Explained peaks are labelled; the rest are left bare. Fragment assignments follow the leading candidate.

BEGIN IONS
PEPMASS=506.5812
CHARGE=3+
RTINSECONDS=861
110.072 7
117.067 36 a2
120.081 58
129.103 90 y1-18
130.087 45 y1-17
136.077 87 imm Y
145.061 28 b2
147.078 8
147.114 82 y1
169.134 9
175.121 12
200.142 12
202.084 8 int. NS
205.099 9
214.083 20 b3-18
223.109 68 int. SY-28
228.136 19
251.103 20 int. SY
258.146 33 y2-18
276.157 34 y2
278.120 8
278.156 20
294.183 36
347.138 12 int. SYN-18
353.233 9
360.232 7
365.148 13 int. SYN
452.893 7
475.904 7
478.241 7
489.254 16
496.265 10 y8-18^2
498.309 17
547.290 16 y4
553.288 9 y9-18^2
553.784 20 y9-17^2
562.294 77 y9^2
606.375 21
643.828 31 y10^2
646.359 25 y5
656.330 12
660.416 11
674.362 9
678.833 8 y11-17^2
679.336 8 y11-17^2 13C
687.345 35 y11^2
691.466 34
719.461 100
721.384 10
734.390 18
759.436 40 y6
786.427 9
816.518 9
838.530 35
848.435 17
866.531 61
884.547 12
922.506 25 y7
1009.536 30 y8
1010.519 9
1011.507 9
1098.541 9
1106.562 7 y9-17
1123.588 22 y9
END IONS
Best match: GSSYNSYLVRDEK, 99%
Chemical formula: C65H100N18O24
Calculated mass: 1516.7158 Da
Error: +3.9 ppm
Bond coverage: 10 of 12
Protein: Anaerobic nitric oxide reductase flavorubredoxin (DEACI_1566, A0A8S0WYQ5)
Neutral mass: 1516.722 Da

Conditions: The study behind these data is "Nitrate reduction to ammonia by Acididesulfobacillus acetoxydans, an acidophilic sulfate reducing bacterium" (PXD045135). The origin of the sample is Acididesulfobacillus acetoxydans. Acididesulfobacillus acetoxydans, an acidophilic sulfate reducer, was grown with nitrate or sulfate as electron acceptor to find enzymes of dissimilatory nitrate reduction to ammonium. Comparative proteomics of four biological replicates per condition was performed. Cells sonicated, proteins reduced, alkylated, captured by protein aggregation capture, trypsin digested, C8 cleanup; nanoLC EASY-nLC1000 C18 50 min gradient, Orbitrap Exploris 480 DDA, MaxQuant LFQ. Conditions of this sample: strain: DSM 29876; material: cells; medium: anoxic basal medium with glycerol and yeast extract; time: mid-exponential phase; treatment: nitrate as electron acceptor (20 mM nitrate). Enzyme: trypsin. MS2 spectra: HCD, acquired on Orbitrap Exploris 480.